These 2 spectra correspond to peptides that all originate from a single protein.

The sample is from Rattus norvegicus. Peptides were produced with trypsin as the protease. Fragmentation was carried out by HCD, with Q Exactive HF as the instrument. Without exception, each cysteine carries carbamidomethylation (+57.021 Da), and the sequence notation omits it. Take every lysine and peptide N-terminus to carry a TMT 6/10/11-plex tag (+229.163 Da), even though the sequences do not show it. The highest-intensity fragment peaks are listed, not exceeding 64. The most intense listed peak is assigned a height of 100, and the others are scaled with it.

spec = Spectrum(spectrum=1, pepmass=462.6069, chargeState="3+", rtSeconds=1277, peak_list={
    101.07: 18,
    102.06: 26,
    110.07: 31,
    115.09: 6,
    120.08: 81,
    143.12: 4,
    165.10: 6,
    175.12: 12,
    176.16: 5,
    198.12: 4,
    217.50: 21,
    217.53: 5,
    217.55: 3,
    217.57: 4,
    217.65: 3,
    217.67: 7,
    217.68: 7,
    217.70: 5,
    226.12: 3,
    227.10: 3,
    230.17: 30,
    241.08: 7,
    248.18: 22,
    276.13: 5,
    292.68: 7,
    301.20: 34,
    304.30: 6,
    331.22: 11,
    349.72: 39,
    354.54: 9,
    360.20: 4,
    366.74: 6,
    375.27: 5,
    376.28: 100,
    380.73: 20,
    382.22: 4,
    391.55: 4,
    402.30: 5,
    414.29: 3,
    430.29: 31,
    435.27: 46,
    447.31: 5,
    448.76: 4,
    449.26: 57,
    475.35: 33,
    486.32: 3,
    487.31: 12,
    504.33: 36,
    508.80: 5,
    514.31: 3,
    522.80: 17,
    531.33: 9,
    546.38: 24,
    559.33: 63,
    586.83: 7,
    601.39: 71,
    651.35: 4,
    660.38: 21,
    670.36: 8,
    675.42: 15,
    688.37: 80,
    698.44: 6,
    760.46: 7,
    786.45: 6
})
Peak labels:
376.28  y1 +K
504.33  y2 +Q
601.39  y3 +P
301.20  y3++
698.44  y4 +P
349.72  y4++
331.22  b1 +T
430.29  b2 +V
559.33  b3 +E
688.37  b4 +E
486.32  y2-H2O
487.31  y2-NH3
292.68  y3-NH3++
670.36  b4-H2O
402.30  a2
660.38  a4
198.12  int PQ-CO
226.12  int PQ
227.10  int EP
101.07  imm(Q)
102.06  imm(E)
230.17  intact tag
Proposed sequence: TVEEPPQK (confidence 0.99)

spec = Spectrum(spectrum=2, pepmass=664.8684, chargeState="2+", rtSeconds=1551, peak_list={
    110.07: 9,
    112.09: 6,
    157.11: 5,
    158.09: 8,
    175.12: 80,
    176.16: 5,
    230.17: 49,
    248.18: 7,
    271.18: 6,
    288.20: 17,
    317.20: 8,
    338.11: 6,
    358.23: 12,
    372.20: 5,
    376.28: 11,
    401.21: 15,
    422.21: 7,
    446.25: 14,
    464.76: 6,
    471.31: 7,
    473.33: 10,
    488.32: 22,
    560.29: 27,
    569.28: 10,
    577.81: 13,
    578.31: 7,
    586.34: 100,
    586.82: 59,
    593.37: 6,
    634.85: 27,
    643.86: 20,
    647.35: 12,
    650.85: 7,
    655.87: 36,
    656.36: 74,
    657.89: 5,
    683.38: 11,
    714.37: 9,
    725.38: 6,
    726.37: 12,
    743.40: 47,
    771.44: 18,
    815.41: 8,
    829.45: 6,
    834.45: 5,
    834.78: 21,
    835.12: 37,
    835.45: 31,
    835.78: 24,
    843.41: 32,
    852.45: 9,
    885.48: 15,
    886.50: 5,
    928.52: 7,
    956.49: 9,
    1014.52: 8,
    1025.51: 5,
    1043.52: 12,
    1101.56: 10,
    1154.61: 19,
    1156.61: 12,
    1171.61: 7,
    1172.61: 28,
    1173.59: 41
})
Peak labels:
175.12  y1 +R
401.21  y3 +PE
743.40  y5 +WR
372.20  y5++
358.23  b1 +Q
471.31  b2 +L
586.34  b3 +D
928.52  b5 +WR
464.76  b5++
1154.61  b7 +PE
577.81  b7++
157.11  y1-H2O
158.09  y1-NH3
725.38  y5-H2O
726.37  y5-NH3
655.87  precursor-H2O++
656.36  precursor-NH3++
569.28  int WRPE
112.09  imm(R-NH3)
230.17  intact tag
Proposed sequence: QLDWRPER (confidence 0.90)

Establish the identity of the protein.
17S U2 SnRNP complex component HTATSF1 (Htatsf1, A6KSQ2).

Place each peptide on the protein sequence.
TVEEPPQK (96-103), QLDWRPER (246-253).

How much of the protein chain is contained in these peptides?
The peptides cover 16 of the 776 residues, i.e. 2%.